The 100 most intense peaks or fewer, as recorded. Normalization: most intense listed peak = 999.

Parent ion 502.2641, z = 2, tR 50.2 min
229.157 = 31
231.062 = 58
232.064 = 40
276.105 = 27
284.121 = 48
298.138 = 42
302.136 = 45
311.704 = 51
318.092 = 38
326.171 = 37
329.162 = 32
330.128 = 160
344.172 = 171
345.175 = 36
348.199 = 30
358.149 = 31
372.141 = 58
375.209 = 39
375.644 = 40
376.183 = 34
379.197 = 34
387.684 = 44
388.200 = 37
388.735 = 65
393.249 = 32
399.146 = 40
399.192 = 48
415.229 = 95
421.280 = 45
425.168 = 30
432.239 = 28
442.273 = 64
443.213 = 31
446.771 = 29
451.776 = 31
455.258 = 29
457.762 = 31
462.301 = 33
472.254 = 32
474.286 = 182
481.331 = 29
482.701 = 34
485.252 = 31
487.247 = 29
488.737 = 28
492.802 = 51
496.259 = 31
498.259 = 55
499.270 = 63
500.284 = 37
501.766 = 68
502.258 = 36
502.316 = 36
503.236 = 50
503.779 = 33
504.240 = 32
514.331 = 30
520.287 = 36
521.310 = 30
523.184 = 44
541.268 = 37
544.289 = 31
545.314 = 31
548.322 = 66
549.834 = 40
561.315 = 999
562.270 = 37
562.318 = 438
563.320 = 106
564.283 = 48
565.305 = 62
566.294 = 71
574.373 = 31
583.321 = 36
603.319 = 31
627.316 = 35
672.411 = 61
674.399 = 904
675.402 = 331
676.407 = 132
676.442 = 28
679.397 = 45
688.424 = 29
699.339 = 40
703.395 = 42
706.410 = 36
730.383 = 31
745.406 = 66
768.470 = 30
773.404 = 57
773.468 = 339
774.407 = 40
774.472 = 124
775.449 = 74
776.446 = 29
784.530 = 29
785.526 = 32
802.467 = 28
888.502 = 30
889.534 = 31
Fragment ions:
231.062 → b2+
302.136 → a3+
330.128 → b3+
344.172 → y2-NH3+
345.175 → y2-NH3+ 13C
443.213 → b4+
474.286 → y3+
500.284 → internal LSIW
544.289 → y4-NH3+
561.315 → y4+
562.318 → y4+ 13C
563.320 → y4+ 13C2
674.399 → y5+
675.402 → y5+ 13C
676.407 → y5+ 13C2
773.468 → y6+
774.472 → y6+ 13C
888.502 → y7+
Ranking:
1. N(+0.98)DVLSIWR, 98%
Precursor error: +0.2 ppm
Backbone bonds with an ion: 5 of 7
Source protein: Lipoprotein (E1J06_13170, A0AAX2R576)
Location: 94-101
Protein's organism: Phocaeicola dorei
Neutral mass: 1002.514 Da
Stretches of unproven order: I6-R8

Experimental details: Organism(s): Phocaeicola dorei CL02T00C15. The study asks how Bacteroides species change Clostridioides difficile toxin expression in mixed biofilms. Proteomics compares Phocaeicola (Bacteroides) dorei biofilms grown alone with biofilms co-cultured with C. difficile, three biological replicates each. Recorded for this sample: strain: CL02T00C15; medium: SAB+ broth. Digestion enzyme: trypsin. Mass spectrometer: timsTOF Pro.